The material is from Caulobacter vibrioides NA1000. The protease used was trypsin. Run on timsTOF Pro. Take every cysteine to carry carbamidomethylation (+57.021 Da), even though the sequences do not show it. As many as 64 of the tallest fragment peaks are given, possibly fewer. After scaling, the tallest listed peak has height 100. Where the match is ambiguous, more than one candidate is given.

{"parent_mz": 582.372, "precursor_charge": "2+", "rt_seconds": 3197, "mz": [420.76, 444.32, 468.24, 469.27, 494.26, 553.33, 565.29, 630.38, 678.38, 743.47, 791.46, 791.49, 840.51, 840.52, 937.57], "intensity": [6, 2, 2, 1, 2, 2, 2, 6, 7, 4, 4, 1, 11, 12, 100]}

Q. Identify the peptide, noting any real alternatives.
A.
  LLPPIADALIK (99%)

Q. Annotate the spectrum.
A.
mz,ion
420.76,y8(2+)
444.32,y4
494.26,int. PPIAD
565.29,int. PPIADA
630.38,y6
743.47,y7
791.46,b8
840.52,y8
937.57,y9

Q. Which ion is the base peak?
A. What appears at m/z 937.57 is y9, namely the last 9 residues (PPIADALIK), charge 1+.